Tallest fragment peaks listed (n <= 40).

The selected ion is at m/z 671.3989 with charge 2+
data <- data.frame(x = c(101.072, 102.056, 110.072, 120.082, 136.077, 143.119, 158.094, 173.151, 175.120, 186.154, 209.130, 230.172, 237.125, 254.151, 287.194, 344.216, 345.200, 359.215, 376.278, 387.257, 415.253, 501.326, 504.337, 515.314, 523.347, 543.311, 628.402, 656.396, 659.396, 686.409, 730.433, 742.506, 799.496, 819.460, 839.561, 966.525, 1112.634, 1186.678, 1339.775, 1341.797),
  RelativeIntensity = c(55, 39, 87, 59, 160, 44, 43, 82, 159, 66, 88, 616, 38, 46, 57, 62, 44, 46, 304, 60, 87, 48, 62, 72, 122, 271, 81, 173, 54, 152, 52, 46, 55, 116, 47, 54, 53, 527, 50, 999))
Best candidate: [TMT6plex]-GGAQIYFK[TMT6plex] [99%]
Modified residues: a TMT 6/10/11-plex tag on the N-terminus and a TMT 6/10/11-plex tag on K8
Elemental formula: C58[13C]8H102N12[15N]2O15
Error: -1.9 ppm
Intensity explained: 67%
Backbone bonds with an ion: 7 of 7
Source protein: Tryptophan synthase beta chain (trpB, Q0K8H5)
Residues: 72-79
Cleavage: one end was not made by the enzyme
Fragment ions: y(1) = 376.278, y(2) = 523.347, y(3) = 686.409, y(4) = 799.496, b(1) = 287.194, b(2) = 344.216, b(3) = 415.253, b(4) = 543.311, b(5) = 656.396, b(6) = 819.460, b(7) = 966.525, a(3) = 387.257, a(4) = 515.314, a(5) = 628.402, precursor = 1341.797, imm Q = 101.072, imm F = 120.082, imm Y = 136.077, cleaved tag = 230.172

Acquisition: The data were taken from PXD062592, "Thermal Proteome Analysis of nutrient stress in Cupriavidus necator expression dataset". In terms of species, the sample is from Cupriavidus necator H16. Sample conditions: strain: H16; material: cells. Proteolytic enzyme: trypsin. Recorded on Q Exactive. Note that fragments of known charge are reported as if singly charged.